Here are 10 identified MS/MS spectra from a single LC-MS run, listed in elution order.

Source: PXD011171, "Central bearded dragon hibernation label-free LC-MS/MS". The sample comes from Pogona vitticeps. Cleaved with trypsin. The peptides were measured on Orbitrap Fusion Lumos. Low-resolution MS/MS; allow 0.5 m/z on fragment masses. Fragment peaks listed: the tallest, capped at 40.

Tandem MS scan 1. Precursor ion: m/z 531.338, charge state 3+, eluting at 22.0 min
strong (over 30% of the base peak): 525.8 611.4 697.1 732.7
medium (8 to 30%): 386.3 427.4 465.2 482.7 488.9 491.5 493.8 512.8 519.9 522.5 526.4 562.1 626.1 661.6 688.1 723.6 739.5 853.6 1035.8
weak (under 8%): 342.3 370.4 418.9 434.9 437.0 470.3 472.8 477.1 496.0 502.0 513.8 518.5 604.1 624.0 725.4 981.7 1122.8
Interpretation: ALREQVIKIVVPAR, 0.90
Protein: S-adenosylmethionine synthase (MAT1A, A0A6J0UFF2)
Marked peaks:
m/z 1122.8: y10
m/z 562.1: y10(2+)
m/z 697.1: b6
m/z 526.4: b9(2+)
m/z 525.8: precursor-18(3+)

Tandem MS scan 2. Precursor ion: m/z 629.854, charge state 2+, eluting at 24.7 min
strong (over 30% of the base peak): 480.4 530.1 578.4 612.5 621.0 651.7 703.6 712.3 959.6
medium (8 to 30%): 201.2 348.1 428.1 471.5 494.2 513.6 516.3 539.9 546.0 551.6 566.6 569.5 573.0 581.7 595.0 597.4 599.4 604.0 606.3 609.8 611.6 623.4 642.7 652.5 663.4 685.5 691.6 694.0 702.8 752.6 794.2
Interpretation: EAVPAKTEAKSK, 0.90
Protein: Large ribosomal subunit protein uL23 (RPL23A, A0A6J0UEN7)
Marked peaks:
m/z 663.4: y6
m/z 959.6: y9
m/z 480.4: y9(2+)
m/z 530.1: y10(2+)
m/z 201.2: b2
m/z 578.4: b6-18
m/z 621.0: precursor-18(2+)

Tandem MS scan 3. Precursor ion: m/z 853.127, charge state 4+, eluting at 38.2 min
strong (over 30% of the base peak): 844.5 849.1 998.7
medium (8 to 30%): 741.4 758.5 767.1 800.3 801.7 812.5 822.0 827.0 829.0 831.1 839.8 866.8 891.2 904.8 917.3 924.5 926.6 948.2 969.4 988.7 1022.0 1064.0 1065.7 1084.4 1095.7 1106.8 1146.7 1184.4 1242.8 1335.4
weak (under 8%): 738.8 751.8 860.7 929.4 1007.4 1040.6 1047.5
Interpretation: C(+57.02)GETGHVAINC(+57.02)SKTSEVNC(+57.02)YRC(+57.02)GESGHLAR, 0.90
Protein: CCHC-type zinc finger nucleic acid binding protein (CNBP, A0A6J0UBS2)
Marked peaks:
m/z 904.8: y15(2+)
m/z 948.2: y16(2+)
m/z 998.7: y17(2+)
m/z 1335.4: y23(2+)
m/z 1022.0: y27(3+)
m/z 741.4: b7
m/z 812.5: b8
m/z 758.5: b14(2+)
m/z 866.8: b16(2+) or y22(3+)
m/z 969.4: y9-17 or y25(3+)

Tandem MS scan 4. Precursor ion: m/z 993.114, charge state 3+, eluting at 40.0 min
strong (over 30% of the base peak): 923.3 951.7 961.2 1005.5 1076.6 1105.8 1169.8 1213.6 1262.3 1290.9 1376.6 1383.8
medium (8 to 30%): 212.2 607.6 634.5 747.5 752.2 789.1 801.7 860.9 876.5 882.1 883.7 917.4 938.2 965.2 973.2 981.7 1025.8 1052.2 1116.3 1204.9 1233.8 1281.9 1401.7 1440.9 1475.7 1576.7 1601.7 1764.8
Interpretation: PNWGGGAKC(+57.02)GAC(+57.02)GKTVYHAEEIQC(+57.02)NGR, 0.99
Protein: Cysteine and glycine-rich protein 3 (CSRP3, A0A6J0SQ70)
Marked peaks:
m/z 747.5: y6
m/z 876.5: y7
m/z 1005.5: y8
m/z 1076.6: y9
m/z 1213.6: y10
m/z 607.6: y10(2+)
m/z 1376.6: y11
m/z 1475.7: y12
m/z 1576.7: y13
m/z 789.1: y13(2+)
m/z 1025.8: y18(2+)
m/z 1105.8: y19(2+)
m/z 1169.8: y20(2+)
m/z 1233.8: y22(2+)
m/z 1262.3: y23(2+)
m/z 1290.9: y24(2+)
m/z 860.9: y24(3+)
m/z 1383.8: y25(2+)
m/z 1440.9: y26(2+)
m/z 212.2: b2
m/z 1401.7: b14
m/z 752.2: b15(2+)
m/z 1601.7: b16
m/z 801.7: b16(2+)
m/z 1764.8: b17
m/z 951.7: b18(2+)
m/z 1116.3: b21(2+)
m/z 1281.9: y24-18(2+)
m/z 961.2: y26(3+) or y16(2+)

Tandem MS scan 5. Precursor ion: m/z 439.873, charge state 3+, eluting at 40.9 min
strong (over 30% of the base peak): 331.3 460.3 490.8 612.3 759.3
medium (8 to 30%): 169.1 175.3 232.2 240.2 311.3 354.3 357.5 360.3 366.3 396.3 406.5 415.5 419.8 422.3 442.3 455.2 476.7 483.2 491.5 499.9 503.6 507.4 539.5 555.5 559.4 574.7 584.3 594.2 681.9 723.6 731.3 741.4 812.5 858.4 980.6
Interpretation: SEHEEFVEVGR, 0.99
Protein: cAMP-dependent protein kinase type I-alpha regulatory subunit (PRKAR1A, A0A6J0TL67)
Marked peaks:
m/z 175.3: y1
m/z 232.2: y2
m/z 331.3: y3
m/z 460.3: y4
m/z 559.4: y5
m/z 483.2: b4
m/z 612.3: b5
m/z 759.3: b6
m/z 858.4: b7
m/z 442.3: y4-18
m/z 455.2: a4

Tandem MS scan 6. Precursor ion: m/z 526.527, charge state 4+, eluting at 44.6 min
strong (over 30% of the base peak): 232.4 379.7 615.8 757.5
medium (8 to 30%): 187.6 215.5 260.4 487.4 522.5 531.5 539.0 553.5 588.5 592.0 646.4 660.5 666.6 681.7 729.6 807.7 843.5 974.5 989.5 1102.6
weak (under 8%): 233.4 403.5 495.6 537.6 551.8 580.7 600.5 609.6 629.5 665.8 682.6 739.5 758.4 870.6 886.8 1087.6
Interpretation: C(+57.02)VADTVTKGGIMIPEKAQGK, 0.99
Protein: 10 kDa heat shock protein, mitochondrial (HSPE1, A0A6J0TQY0)
Marked peaks:
m/z 403.5: y4
m/z 531.5: y5
m/z 660.5: y6
m/z 757.5: y7
m/z 379.7: y7(2+)
m/z 870.6: y8
m/z 729.6: y14(2+)
m/z 553.5: y16(3+)
m/z 592.0: y17(3+)
m/z 615.8: y18(3+)
m/z 260.4: b2
m/z 646.4: b6
m/z 989.5: b10
m/z 495.6: b10(2+)
m/z 1102.6: b11
m/z 551.8: b11(2+)
m/z 886.8: b17(2+)
m/z 739.5: y7-18
m/z 232.4: a2
m/z 758.4: y7+i

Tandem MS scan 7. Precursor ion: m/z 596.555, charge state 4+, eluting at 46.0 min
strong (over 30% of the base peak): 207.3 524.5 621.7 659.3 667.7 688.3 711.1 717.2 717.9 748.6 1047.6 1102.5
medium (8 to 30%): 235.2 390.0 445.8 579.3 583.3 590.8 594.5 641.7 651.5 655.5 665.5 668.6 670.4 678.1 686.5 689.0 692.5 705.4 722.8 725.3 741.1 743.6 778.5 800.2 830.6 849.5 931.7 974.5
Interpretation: SFSSIDSNRDVQPTALAAKGYR, 0.99
Protein: Sorbin and SH3 domain-containing protein 1 isoform X1 (SORBS1, A0ABM5FZZ8)
Marked peaks:
m/z 594.5: y5
m/z 665.5: y6
m/z 778.5: y7
m/z 390.0: y7(2+)
m/z 849.5: y8
m/z 1047.6: y10
m/z 524.5: y10(2+)
m/z 830.6: y15(2+)
m/z 583.3: y16(3+)
m/z 931.7: y17(2+)
m/z 621.7: y17(3+)
m/z 659.3: y18(3+)
m/z 688.3: y19(3+)
m/z 235.2: b2
m/z 686.5: y13-18(2+)
m/z 207.3: a2
m/z 717.2: y20(3+) or b13(2+)

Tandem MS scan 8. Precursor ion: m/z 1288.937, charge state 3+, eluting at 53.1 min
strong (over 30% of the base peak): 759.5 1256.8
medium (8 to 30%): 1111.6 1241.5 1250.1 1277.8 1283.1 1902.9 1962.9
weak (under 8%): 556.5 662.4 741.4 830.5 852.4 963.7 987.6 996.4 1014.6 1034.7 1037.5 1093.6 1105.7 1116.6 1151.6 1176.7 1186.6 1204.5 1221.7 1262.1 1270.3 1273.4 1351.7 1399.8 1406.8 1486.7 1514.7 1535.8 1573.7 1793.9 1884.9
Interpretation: KLSNAASSYDNSLYSTSLPEYSSC(+57.02)QPPSAPPPSYAK, 0.90
Protein: Protein enabled homolog isoform X1 (ENAH, A0A6J0T4E5)
Marked peaks:
m/z 662.4: y6
m/z 830.5: y8
m/z 1014.6: y10
m/z 1111.6: y11
m/z 556.5: y11(2+)
m/z 1399.8: y13
m/z 1486.7: y14
m/z 1573.7: y15
m/z 1962.9: y18
m/z 1037.5: b10
m/z 1151.6: b11
m/z 1351.7: b13
m/z 1514.7: b14
m/z 1902.9: b18
m/z 1093.6: y11-18
m/z 1884.9: b18-18
m/z 759.5: y7 or b8
m/z 1283.1: precursor-18(3+)

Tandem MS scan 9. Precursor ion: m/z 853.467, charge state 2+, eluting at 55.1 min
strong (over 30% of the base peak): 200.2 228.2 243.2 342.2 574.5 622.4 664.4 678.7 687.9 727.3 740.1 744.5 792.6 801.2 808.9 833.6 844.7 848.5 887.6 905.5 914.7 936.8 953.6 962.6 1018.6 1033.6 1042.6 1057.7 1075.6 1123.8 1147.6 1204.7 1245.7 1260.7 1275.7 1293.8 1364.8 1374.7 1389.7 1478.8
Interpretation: NINAGGHKLGLGLELEA, 0.99
Protein: Non-selective voltage-gated ion channel VDAC2 (VDAC2, A0A6J0TT98)
Marked peaks:
m/z 574.5: y5
m/z 744.5: y7
m/z 914.7: y9
m/z 1042.6: y10
m/z 1293.8: y13
m/z 1364.8: y14
m/z 1478.8: y15
m/z 740.1: y15(2+)
m/z 228.2: b2
m/z 342.2: b3
m/z 664.4: b7
m/z 792.6: b8
m/z 905.5: b9
m/z 962.6: b10
m/z 1075.6: b11
m/z 1245.7: b13
m/z 1374.7: b14
m/z 687.9: b14(2+)
m/z 1057.7: b11-18
m/z 200.2: a2
m/z 844.7: precursor-18(2+)

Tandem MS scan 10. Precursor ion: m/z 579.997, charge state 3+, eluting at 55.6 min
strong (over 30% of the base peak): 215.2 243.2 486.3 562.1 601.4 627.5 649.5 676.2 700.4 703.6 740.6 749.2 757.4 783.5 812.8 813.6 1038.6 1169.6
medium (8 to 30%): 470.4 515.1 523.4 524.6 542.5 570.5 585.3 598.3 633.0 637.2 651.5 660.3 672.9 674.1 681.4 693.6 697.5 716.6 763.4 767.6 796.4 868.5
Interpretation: IEVVKPSDLGVDLTPR, 0.99
Protein: Electron transfer flavoprotein subunit beta (ETFB, A0ABM5ET46)
Marked peaks:
m/z 486.3: y4
m/z 601.4: y5
m/z 700.4: y6
m/z 757.4: y7
m/z 1169.6: y11
m/z 585.3: y11(2+)
m/z 649.5: y12(2+)
m/z 812.8: y15(2+)
m/z 542.5: y15(3+)
m/z 243.2: b2
m/z 868.5: b8
m/z 1038.6: b10
m/z 215.2: a2